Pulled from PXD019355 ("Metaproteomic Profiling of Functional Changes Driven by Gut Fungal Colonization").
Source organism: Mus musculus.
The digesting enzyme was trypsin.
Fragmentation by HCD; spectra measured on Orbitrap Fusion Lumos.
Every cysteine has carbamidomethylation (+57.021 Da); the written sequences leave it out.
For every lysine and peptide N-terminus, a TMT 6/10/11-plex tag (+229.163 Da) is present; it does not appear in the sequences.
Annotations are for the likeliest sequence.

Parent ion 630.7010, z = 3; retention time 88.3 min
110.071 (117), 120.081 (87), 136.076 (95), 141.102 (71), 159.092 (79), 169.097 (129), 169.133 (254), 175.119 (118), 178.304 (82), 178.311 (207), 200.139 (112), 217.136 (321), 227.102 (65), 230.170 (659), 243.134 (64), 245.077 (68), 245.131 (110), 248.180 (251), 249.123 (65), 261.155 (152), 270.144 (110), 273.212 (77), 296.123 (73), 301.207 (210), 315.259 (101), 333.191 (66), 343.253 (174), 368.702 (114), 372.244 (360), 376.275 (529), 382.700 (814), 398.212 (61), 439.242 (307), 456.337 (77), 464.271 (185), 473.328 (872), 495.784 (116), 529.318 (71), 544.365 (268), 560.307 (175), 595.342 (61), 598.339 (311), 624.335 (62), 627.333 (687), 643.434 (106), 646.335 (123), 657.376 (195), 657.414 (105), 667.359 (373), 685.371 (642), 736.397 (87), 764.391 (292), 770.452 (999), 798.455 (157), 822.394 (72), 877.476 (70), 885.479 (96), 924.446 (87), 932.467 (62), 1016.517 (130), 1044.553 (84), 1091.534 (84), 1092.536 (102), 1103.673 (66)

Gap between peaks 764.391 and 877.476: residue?
They sit 113.085 apart, and that matches leucine or isoleucine (L/I) (residue mass 113.084).

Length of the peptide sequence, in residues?
12 residues in total.

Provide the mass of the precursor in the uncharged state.
First m/z − 1.00728, then × 3: 1889.081 Da.

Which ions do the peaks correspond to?
110.07 → imm(H)
136.08 → imm(Y)
230.17 → cleaved tag
273.21 → a1
301.21 → b1
376.28 → y1
382.70 → b4^2
439.24 → b5^2
464.27 → b2
473.33 → y2
495.78 → b6^2
544.37 → y3
560.31 → b7^2
624.34 → b8^2
627.33 → b3
643.43 → y4
736.40 → a4
764.39 → b4
877.48 → b5

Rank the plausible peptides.
AYYHLLEQVAPK (99%)

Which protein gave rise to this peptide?
Plastin-2 (Lcp1, Q61233), residues 298 to 309.